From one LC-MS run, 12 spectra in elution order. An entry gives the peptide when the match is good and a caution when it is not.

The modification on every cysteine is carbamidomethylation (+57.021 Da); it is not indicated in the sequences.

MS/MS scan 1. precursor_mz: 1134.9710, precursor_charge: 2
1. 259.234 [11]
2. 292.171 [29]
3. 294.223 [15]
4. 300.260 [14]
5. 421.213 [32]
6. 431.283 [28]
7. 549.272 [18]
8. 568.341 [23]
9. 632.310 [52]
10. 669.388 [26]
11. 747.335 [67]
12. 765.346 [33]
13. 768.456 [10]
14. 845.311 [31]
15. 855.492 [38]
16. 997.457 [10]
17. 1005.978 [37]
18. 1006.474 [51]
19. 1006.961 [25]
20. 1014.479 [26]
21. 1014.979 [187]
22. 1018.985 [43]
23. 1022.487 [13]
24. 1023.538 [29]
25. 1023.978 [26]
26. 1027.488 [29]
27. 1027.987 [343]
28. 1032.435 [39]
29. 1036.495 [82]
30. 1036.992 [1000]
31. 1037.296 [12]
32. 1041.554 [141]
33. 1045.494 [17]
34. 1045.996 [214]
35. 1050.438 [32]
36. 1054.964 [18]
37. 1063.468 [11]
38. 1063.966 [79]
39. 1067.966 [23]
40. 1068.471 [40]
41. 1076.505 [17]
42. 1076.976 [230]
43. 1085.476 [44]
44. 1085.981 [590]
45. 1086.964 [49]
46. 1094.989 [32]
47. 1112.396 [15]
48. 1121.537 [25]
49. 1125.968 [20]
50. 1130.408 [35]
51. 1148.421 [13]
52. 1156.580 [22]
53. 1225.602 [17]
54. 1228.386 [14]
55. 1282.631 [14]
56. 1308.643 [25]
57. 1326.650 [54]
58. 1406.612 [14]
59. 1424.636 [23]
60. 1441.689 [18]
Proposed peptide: R[Label:13C(6)]EEQT[Phospho]DTS[Phospho]DGESVTHHIR[Label:13C(6)]
Certainty: fair
Other possibilities: R[Label:13C(6)]EEQT[Phospho]DT[Phospho]SDGESVTHHIR[Label:13C(6)] - speculative
The fragments leave the site open.
What each peak is under the best match: y2 at 294.22, y3 at 431.28, y4 at 568.34, y5 at 669.39, y6 at 768.46, y7 at 855.49, y9 at 1041.55, y10 at 1156.58, y12 at 1424.64, b2 at 292.17, b3 at 421.21, b4 at 549.27, b6 at 845.31, b9 at 1228.39, y9-H2O at 1023.54, y11-H3PO4 at 1225.60, y12-H3PO4 at 1326.65, y12-H2O at 1406.61, b5-H3PO4 at 632.31, b6-H3PO4 at 747.34, b9-H3PO4 at 1130.41, prec-H3PO4^2 at 1085.98, prec-H2O^2 at 1125.97

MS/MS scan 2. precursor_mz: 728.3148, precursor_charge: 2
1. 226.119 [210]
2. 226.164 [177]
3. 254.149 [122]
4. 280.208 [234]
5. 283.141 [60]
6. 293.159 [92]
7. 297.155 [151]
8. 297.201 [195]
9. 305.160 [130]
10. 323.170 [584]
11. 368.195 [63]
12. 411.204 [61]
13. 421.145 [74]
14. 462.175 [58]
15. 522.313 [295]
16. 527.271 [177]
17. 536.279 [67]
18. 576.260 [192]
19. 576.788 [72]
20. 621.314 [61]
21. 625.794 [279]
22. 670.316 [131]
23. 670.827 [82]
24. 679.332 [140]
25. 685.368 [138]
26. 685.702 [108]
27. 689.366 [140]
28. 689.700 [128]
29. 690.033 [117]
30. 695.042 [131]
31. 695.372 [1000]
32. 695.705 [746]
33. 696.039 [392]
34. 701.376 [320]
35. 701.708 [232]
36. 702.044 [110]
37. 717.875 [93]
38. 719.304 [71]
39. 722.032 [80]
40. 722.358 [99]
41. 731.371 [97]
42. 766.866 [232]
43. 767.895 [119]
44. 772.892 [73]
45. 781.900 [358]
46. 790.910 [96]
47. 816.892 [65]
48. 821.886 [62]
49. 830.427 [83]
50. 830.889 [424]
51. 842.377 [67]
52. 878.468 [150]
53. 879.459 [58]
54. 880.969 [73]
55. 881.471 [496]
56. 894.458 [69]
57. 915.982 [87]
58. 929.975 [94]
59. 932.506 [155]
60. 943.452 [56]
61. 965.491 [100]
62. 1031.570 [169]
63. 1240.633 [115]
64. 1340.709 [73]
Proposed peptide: EGS[Phospho]HSPLDSADVR[Label:13C(6)]
Certainty: speculative
Other possibilities: EGSHS[Phospho]PLDSADVR[Label:13C(6)] - speculative
The fragments leave the site open.
What each peak is under the best match: y2 at 280.21, y8 at 878.47, y9 at 965.49, y5-NH3 at 536.28, prec-H3PO4^2 at 679.33, prec-H2O^2 at 719.30

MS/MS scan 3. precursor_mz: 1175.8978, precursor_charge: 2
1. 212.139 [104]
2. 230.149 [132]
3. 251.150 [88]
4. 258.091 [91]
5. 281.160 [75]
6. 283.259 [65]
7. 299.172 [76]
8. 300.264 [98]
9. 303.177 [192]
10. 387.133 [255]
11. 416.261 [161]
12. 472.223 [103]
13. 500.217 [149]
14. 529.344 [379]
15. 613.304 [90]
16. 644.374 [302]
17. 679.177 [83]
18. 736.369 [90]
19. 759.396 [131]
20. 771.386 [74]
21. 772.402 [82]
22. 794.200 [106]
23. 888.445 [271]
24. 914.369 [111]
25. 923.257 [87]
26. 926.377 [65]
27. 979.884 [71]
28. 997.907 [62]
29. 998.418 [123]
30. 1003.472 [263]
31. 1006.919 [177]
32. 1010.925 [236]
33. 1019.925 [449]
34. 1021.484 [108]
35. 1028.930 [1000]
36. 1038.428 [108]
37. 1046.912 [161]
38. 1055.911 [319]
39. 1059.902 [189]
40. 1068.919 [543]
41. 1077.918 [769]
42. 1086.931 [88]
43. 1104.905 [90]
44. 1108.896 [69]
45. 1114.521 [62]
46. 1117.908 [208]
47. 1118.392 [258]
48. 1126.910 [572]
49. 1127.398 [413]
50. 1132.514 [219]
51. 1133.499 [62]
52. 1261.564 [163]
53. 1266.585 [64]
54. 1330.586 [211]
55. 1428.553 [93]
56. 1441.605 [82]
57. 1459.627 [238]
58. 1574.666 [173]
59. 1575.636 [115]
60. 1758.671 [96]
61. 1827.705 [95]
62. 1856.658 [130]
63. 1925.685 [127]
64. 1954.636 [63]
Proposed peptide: KTS[Phospho]S[Phospho]DDES[Phospho]EEDEDDLLQR
Certainty: good
Other possibilities: KT[Phospho]SS[Phospho]DDES[Phospho]EEDEDDLLQR - speculative
The fragments leave the site open.
What each peak is under the best match: y2 at 303.18, y3 at 416.26, y4 at 529.34, y5 at 644.37, y6 at 759.40, y7 at 888.45, y8 at 1003.47, y9 at 1132.51, y10 at 1261.56, y11 at 1428.55, y15 at 1954.64, b2 at 230.15, b5 at 679.18, b6 at 794.20, b7 at 923.26, y11-H3PO4 at 1330.59, y12-H3PO4 at 1459.63, y13-H3PO4 at 1574.67, y15-H3PO4 at 1856.66, b2-H2O at 212.14, b3-H3PO4 at 299.17, prec-H3PO4^2 at 1126.91

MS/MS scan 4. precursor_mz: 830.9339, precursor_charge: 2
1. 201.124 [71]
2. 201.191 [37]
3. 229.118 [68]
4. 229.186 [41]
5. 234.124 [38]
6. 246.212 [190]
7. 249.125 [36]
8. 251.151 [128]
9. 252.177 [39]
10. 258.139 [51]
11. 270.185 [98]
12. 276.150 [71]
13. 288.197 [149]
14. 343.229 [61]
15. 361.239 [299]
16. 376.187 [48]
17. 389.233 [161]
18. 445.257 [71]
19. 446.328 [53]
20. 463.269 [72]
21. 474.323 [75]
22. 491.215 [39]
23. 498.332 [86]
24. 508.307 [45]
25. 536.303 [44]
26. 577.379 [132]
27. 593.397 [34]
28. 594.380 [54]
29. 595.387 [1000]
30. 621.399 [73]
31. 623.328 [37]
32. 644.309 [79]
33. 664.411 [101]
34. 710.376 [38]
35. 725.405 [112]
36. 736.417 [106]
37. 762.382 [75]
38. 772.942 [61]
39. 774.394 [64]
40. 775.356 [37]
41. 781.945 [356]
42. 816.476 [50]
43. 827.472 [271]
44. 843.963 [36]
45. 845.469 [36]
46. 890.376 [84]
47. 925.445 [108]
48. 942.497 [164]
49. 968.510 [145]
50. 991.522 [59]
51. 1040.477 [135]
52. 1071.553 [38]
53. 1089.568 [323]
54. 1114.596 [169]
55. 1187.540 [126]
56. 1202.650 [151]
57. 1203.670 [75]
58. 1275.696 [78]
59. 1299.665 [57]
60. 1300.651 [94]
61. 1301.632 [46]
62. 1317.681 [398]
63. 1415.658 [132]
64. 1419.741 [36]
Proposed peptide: LK[Label:2H(4)]DLFDYS[Phospho]PPLHK[Label:2H(4)]
Certainty: firm
What each peak is: y2 at 288.20, y4 at 498.33, y5 at 595.39, y6 at 762.38, y7 at 925.45, y8 at 1040.48, y9 at 1187.54, y11 at 1415.66, y12^2 at 774.39, b2 at 246.21, b3 at 361.24, b4 at 474.32, b5 at 621.40, b6 at 736.42, y2-H2O at 270.19, y6-H3PO4 at 664.41, y7-H3PO4 at 827.47, y8-H3PO4 at 942.50, y9-H3PO4 at 1089.57, y10-H3PO4 at 1202.65, y11-H3PO4 at 1317.68, y12-H3PO4^2 at 725.41, b2-NH3 at 229.19, b3-H2O at 343.23, b8-H3PO4 at 968.51, b11-H3PO4 at 1275.70, a4 at 446.33, a5 at 593.40, prec-H3PO4^2 at 781.95, internal DL-CO at 201.12, internal DL at 229.12, internal LH at 251.15, internal DLF at 376.19, internal PPLH at 445.26, internal DLFD at 491.22, internal K[Label:2H(4)]DLF at 508.31

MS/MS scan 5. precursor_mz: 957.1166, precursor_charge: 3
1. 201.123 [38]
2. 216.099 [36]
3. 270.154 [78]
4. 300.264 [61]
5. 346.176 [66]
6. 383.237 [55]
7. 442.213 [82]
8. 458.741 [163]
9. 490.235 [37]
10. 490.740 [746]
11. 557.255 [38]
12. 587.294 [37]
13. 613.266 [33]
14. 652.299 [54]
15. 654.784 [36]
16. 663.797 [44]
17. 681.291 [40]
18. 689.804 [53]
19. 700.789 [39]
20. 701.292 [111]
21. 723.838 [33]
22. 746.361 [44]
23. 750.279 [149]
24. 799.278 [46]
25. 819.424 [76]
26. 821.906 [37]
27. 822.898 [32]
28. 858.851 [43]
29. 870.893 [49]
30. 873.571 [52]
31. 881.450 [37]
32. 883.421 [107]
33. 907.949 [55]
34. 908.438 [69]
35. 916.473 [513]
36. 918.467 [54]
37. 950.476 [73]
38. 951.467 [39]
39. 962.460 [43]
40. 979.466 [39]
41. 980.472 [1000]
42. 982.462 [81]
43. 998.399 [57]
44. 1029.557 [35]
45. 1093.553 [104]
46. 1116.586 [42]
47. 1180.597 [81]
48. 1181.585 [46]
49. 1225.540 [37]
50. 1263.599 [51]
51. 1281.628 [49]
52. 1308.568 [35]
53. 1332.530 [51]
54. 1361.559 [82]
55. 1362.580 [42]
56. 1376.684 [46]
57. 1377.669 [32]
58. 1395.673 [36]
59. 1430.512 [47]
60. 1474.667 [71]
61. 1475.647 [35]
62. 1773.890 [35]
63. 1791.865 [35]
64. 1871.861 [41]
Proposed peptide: LSYPPHSVS[Phospho]PTDINTSLPPM[Oxidation]SSFHR[Label:13C(6)]
Certainty: good
Other possibilities: LSYPPHSVSPT[Phospho]DINTSLPPM[Oxidation]SSFHR[Label:13C(6)] - speculative
The fragments leave the site open.
What each peak is under the best match: y7 at 883.42, y7^2 at 442.21, y8 at 980.47, y8^2 at 490.74, y9 at 1093.55, y10 at 1180.60, y11 at 1281.63, y12 at 1395.67, b2 at 201.12, b8 at 881.45, b12 at 1361.56, b12^2 at 681.29, b13 at 1474.67, y7-CH4SO at 819.42, y8-CH4SO at 916.47, y8-H2O at 962.46, y8-CH4SO^2 at 458.74, y9-CH4SO at 1029.56, y10-CH4SO at 1116.59, y12-H2O at 1377.67, y13-NH3^2 at 746.36, b3-H2O at 346.18, b9-H3PO4 at 950.48, b12-H3PO4 at 1263.60, b13-H3PO4 at 1376.68, b17-H3PO4 at 1791.87, b17-H2O at 1871.86, internal NT at 216.10

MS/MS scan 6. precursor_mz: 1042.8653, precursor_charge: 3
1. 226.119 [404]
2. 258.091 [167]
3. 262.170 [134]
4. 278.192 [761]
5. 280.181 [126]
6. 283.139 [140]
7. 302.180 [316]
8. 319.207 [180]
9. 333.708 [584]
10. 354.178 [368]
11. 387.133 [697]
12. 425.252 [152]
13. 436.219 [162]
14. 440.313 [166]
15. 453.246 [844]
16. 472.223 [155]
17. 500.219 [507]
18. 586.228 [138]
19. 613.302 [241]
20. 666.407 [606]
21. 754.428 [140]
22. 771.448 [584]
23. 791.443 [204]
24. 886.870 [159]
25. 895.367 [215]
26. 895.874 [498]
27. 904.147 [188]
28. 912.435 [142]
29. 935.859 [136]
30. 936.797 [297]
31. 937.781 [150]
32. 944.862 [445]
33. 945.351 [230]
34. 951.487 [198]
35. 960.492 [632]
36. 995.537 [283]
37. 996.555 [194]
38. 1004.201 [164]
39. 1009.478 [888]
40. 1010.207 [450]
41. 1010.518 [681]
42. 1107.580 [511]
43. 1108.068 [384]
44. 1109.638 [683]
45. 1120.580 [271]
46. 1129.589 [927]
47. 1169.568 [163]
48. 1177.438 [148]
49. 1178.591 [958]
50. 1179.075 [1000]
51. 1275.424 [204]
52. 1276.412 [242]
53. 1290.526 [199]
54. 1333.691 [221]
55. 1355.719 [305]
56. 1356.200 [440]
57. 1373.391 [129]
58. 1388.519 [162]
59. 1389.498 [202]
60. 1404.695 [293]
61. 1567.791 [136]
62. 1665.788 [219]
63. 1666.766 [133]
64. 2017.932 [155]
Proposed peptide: K[Label:2H(4)]WPQGAVPQLPPSAPATSEMTTT[Phospho]PER[Label:13C(6)]PR[Label:13C(6)]
Certainty: tentative
Other possibilities: K[Label:2H(4)]WPQGAVPQLPPSAPATS[Phospho]EMTTTPER[Label:13C(6)]PR[Label:13C(6)] - speculative; K[Label:2H(4)]WPQGAVPQLPPSAPATSEMT[Phospho]TTPER[Label:13C(6)]PR[Label:13C(6)] - speculative; K[Label:2H(4)]WPQGAVPQLPPSAPAT[Phospho]SEMTTTPER[Label:13C(6)]PR[Label:13C(6)] - speculative
The fragments leave the site open.
What each peak is under the best match: y2 at 278.19, y3 at 440.31, y5 at 666.41, y5^2 at 333.71, y14 at 1665.79, y16^2 at 912.44, y18 at 2017.93, y18^2 at 1009.48, y21^2 at 1178.59, y26^2 at 1404.70, y26^3 at 936.80, b2 at 319.21, b7 at 771.45, b9 at 996.56, b10 at 1109.64, y14-H3PO4 at 1567.79, y18-H3PO4^2 at 960.49, y21-H3PO4^2 at 1129.59, y21-H2O^2 at 1169.57, y26-H3PO4^2 at 1355.72, b2-NH3 at 302.18, b7-NH3 at 754.43, prec-H3PO4^3 at 1010.21, internal PQ at 226.12, internal PQG at 283.14, internal PQGA at 354.18, internal PQGAV at 453.25

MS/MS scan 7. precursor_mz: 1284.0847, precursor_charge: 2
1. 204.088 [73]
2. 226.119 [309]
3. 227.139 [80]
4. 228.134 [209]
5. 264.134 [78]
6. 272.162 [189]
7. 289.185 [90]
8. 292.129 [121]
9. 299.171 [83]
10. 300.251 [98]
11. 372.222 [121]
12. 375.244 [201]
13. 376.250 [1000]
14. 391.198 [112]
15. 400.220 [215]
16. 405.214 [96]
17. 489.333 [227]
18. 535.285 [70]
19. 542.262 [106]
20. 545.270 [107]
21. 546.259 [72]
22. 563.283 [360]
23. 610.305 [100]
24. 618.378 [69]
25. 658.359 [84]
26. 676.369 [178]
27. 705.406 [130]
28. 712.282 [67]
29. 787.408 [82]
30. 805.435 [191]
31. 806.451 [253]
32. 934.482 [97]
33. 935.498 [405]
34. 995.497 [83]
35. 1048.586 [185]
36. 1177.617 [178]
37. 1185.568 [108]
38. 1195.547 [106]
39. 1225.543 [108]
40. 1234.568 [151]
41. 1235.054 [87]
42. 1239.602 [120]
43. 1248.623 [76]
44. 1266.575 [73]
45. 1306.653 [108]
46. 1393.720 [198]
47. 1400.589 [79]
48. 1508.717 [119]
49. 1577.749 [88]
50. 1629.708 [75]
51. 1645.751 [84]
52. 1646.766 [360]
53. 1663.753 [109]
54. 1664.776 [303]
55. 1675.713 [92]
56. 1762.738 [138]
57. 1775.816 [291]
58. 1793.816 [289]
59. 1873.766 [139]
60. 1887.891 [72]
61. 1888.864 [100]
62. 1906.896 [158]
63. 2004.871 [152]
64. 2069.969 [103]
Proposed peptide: TAVQYIESS[Phospho]DSEEIETSELPQK[Label:2H(4)]
Certainty: good
Other possibilities: TAVQYIES[Phospho]SDSEEIETSELPQK[Label:2H(4)] - speculative
The fragments leave the site open.
What each peak is under the best match: y3 at 376.25, y4 at 489.33, y5 at 618.38, y6 at 705.41, y7 at 806.45, y8 at 935.50, y9 at 1048.59, y10 at 1177.62, y11 at 1306.65, y12 at 1393.72, y13 at 1508.72, y14 at 1675.71, y15 at 1762.74, y17 at 2004.87, b3 at 272.16, b4 at 400.22, b5 at 563.28, b6 at 676.37, y14-H3PO4 at 1577.75, y15-H3PO4 at 1664.78, y16-H3PO4 at 1793.82, y16-H2O at 1873.77, y17-H3PO4 at 1906.90, y18-H3PO4 at 2069.97, b5-H2O at 545.27, b5-NH3 at 546.26, b6-H2O at 658.36, b7-H2O at 787.41, b15-H3PO4 at 1663.75, a4 at 372.22, a5 at 535.29, internal PQ at 226.12, internal VQ at 228.13, internal QY-CO at 264.13, internal QY at 292.13, internal AVQ at 299.17, internal VQY at 391.20, internal QYI at 405.21

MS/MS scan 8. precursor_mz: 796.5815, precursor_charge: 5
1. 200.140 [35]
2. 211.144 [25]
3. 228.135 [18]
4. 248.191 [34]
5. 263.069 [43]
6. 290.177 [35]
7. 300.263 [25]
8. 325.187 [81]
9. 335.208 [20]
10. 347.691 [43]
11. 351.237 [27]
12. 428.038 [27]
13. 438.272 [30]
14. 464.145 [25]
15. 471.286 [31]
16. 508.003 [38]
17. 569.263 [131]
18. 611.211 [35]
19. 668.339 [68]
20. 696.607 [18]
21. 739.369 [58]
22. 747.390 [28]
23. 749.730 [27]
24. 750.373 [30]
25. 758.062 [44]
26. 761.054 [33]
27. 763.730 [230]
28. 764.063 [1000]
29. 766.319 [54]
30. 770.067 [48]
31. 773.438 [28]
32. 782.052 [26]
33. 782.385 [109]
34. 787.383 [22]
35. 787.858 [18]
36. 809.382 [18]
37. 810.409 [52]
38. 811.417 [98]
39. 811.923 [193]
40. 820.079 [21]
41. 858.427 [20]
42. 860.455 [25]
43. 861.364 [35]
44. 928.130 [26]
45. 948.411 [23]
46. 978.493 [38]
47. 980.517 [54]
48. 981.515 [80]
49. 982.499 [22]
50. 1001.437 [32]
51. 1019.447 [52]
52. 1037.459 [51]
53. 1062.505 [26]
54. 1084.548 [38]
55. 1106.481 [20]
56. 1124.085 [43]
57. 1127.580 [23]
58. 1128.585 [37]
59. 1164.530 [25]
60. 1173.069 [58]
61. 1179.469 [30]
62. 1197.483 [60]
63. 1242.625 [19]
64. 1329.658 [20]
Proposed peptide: EGPTDHLESACPLNLPLQNNHTAADM[Oxidation]YLSPVR[Label:13C(6)]S[Phospho]PK[Label:2H(4)]
Certainty: fair
Other possibilities: EGPTDHLESACPLNLPLQNNHTAADM[Oxidation]YLS[Phospho]PVR[Label:13C(6)]SPK[Label:2H(4)] - speculative
The fragments leave the site open.
What each peak is under the best match: y2 at 248.19, y6 at 773.44, y7 at 860.46, y8^3 at 325.19, y20^2 at 1173.07, y20^3 at 782.39, y21^3 at 820.08, y24^3 at 928.13, b10 at 1037.46, b11 at 1197.48, b26^3 at 948.41, y20-H3PO4^2 at 1124.09, b8-H2O at 861.36, b10-H2O at 1019.45, b11-H2O at 1179.47

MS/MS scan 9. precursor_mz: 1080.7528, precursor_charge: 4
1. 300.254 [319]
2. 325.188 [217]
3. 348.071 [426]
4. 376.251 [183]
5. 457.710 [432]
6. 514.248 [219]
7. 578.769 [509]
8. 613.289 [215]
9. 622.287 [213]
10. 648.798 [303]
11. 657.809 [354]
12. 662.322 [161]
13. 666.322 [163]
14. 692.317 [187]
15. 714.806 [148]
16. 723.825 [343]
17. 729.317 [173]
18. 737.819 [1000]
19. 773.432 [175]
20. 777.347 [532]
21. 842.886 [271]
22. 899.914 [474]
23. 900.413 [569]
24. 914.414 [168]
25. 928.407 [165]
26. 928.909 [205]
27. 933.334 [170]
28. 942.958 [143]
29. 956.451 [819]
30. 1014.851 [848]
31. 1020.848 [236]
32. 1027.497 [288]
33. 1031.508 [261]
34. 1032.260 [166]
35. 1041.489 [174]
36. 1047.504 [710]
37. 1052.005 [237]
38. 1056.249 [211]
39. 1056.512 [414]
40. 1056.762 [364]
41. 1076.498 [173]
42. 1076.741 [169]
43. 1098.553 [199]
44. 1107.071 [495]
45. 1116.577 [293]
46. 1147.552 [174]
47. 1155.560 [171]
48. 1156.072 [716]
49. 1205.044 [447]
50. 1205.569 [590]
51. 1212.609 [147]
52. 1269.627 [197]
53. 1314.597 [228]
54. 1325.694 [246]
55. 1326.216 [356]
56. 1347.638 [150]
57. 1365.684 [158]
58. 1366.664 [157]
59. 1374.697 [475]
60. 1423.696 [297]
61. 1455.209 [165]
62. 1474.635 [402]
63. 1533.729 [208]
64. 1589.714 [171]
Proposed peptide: DR[Label:13C(6)]EGPTDHLESACPLNLPLQNNHTAADMYLS[Phospho]PVR[Label:13C(6)]S[Phospho]PK[Label:2H(4)]
Certainty: fair
Other possibilities: DR[Label:13C(6)]EGPTDHLESACPLNLPLQNNHTAADMY[Phospho]LSPVR[Label:13C(6)]S[Phospho]PK[Label:2H(4)] - speculative
The fragments leave the site open.
What each peak is under the best match: y6 at 773.43, y10 at 1347.64, y20^2 at 1205.04, y24^2 at 1423.70, y36^4 at 1052.01, b6 at 662.32, b7 at 777.35, b8 at 914.41, b8^2 at 457.71, b9 at 1027.50, b9^2 at 514.25, b10^2 at 578.77, b11^2 at 622.29, b12 at 1314.60, b12^2 at 657.81, b13 at 1474.64, b13^2 at 737.82, b15^2 at 842.89, b16^2 at 899.91, b17^2 at 956.45, y20-H3PO4^2 at 1156.07, y21-H3PO4^2 at 1212.61, y22-H3PO4^2 at 1269.63, y23-NH3^2 at 1366.66, y24-H3PO4^2 at 1374.70, y27-H3PO4^2 at 1533.73, b11-H2O^2 at 613.29, b12-H2O^2 at 648.80, b13-NH3^2 at 729.32, prec-H3PO4^4 at 1056.25, prec-NH3^4 at 1076.50, internal PLN at 325.19, b16^2 M+1 at 900.41, prec-NH3^4 M+1 at 1076.74

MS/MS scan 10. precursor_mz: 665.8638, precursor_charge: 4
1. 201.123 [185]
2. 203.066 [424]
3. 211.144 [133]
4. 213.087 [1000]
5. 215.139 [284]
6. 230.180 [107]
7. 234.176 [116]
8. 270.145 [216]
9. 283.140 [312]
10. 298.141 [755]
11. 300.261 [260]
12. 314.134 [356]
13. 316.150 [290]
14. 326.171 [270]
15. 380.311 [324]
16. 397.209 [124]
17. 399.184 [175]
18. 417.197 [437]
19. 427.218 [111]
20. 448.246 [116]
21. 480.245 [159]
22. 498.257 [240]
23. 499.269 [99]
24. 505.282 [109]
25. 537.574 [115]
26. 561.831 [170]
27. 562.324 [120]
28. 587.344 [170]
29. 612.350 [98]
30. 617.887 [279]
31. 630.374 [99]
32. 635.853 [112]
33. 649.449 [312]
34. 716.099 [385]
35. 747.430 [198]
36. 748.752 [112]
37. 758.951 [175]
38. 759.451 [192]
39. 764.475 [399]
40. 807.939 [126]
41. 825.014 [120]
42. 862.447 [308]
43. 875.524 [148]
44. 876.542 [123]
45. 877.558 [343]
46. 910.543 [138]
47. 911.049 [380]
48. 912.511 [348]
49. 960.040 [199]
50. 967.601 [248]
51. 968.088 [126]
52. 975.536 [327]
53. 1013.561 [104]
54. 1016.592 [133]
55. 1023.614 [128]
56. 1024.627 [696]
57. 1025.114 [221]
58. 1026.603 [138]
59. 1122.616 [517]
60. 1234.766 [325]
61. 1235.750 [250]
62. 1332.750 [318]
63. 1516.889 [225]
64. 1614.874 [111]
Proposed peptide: DSITPDIATK[Label:2H(4)]PGQPLFLDSIS[Phospho]PK[Label:2H(4)]K[Label:2H(4)]
Certainty: tentative
Other possibilities: DSITPDIATK[Label:2H(4)]PGQPLFLDS[Phospho]ISPK[Label:2H(4)]K[Label:2H(4)] - speculative
The fragments leave the site open.
What each peak is under the best match: y3 at 380.31, y6 at 747.43, y7 at 862.45, y8 at 975.54, y9 at 1122.62, y11 at 1332.75, y14 at 1614.87, y14^2 at 807.94, y17^2 at 960.04, y18^2 at 1016.59, y20^3 at 748.75, b2 at 203.07, b3 at 316.15, b4 at 417.20, y6-H3PO4 at 649.45, y7-H3PO4 at 764.48, y8-H3PO4 at 877.56, y9-H3PO4 at 1024.63, y11-H3PO4 at 1234.77, y11-H3PO4^2 at 617.89, y14-H3PO4 at 1516.89, y14-H3PO4^2 at 758.95, y15-H3PO4^2 at 825.01, y16-H3PO4^2 at 875.52, y17-H3PO4^2 at 911.05, y18-H3PO4^2 at 967.60, y19-H3PO4^2 at 1025.11, b3-H2O at 298.14, b4-H2O at 399.18, internal SI at 201.12, internal PL at 211.14, internal PD at 213.09, internal IT at 215.14, internal K[Label:2H(4)]P at 230.18, internal TK[Label:2H(4)] at 234.18, internal PGQ at 283.14, internal TPD at 314.13, internal PDI at 326.17, internal PDIA at 397.21, internal ITPD at 427.22, internal PDIAT at 498.26, internal PDIATK[Label:2H(4)] at 630.37, y14-H3PO4^2 M+1 at 759.45

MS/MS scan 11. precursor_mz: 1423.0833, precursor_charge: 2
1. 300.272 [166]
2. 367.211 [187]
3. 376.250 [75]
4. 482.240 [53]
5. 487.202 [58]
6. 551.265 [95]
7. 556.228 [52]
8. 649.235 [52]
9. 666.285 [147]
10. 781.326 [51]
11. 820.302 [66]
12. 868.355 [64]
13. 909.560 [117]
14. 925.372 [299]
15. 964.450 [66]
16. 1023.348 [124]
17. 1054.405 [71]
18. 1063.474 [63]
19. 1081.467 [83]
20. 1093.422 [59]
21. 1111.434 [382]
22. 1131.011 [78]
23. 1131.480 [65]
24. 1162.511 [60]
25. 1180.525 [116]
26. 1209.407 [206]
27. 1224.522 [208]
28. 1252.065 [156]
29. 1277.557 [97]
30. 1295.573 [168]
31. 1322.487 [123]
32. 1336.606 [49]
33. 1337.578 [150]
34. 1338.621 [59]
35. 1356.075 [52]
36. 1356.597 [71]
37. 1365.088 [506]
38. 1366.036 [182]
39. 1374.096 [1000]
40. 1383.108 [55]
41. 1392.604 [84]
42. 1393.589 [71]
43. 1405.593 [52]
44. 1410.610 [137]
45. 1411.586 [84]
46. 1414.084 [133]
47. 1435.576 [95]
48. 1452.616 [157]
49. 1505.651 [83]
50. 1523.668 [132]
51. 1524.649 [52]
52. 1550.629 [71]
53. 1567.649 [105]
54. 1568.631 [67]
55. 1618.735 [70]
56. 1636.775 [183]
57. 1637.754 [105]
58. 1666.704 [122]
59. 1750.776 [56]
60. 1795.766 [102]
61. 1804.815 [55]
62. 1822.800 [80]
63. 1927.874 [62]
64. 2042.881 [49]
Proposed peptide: EDLESMDK[Label:2H(4)]EVDDILGEGSDDS[Phospho]DSEK[Label:2H(4)]
Certainty: firm
What each peak is: y3 at 367.21, y4 at 482.24, y5 at 649.24, y9 at 1023.35, y11 at 1209.41, y12 at 1322.49, y13 at 1435.58, y14 at 1550.63, b4 at 487.20, b7 at 820.30, b9 at 1081.47, b10 at 1180.53, b11 at 1295.57, b12 at 1410.61, b13 at 1523.67, b14 at 1636.78, b16 at 1822.80, y5-H3PO4 at 551.27, y6-H3PO4 at 666.29, y7-H3PO4 at 781.33, y8-H3PO4 at 868.36, y9-H3PO4 at 925.37, y10-H3PO4 at 1054.41, y11-H3PO4 at 1111.43, y12-H3PO4 at 1224.52, y13-H3PO4 at 1337.58, y14-H3PO4 at 1452.62, y15-H3PO4 at 1567.65, y16-H3PO4 at 1666.70, y17-H3PO4 at 1795.77, y18-H3PO4 at 1927.87, y18-H3PO4^2 at 964.45, y19-H3PO4 at 2042.88, y21-H3PO4^2 at 1131.01, y23-H3PO4^2 at 1252.07, b5-H2O at 556.23, b9-H2O at 1063.47, b10-H2O at 1162.51, b11-H2O at 1277.56, b12-H2O at 1392.60, b13-H2O at 1505.65, b14-H2O at 1618.74, b16-H2O at 1804.82, prec-H3PO4^2 at 1374.10, prec-H2O^2 at 1414.08

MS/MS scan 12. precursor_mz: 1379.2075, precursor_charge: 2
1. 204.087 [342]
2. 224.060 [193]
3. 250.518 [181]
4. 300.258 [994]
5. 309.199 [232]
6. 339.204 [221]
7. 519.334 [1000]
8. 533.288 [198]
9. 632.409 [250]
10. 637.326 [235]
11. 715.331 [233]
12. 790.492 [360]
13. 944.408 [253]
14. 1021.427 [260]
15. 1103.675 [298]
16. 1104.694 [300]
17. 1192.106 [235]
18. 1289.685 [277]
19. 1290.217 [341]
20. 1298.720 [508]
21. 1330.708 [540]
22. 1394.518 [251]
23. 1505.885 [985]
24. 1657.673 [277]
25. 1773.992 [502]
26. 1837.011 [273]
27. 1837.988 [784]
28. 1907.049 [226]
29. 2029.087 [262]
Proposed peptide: GPLQTASVS[Phospho]PSM[Oxidation]PFSASLLGTLPIGAR[Label:13C(6)]
Certainty: tentative
Other possibilities: GPLQTAS[Phospho]VSPSM[Oxidation]PFSASLLGTLPIGAR[Label:13C(6)] - speculative; GPLQT[Phospho]ASVSPSM[Oxidation]PFSASLLGTLPIGAR[Label:13C(6)] - speculative
The fragments leave the site open.
What each peak is under the best match: y3 at 309.20, y5 at 519.33, y8 at 790.49, y11 at 1103.68, y15 at 1505.89, y18 at 1837.01, b7-H2O at 637.33, internal PLQ at 339.20

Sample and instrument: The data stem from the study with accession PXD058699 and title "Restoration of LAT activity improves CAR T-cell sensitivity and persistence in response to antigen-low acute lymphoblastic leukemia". Species sampled: Homo sapiens. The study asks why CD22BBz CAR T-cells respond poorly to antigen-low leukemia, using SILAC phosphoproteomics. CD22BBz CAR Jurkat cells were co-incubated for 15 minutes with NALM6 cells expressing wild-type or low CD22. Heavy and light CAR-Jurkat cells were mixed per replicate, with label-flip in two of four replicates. Sample conditions: strain: Jurkat (CD22BBz CAR clone) co-incubated with NALM6; material: cells; time: 15 min co-incubation; extract: phosphopeptides (TiO2 and Fe-NTA enrichment); fraction: high pH fraction 5. The peptides come from proteins digested with trypsin. Fragmentation: HCD; instrument: Q Exactive HF-X.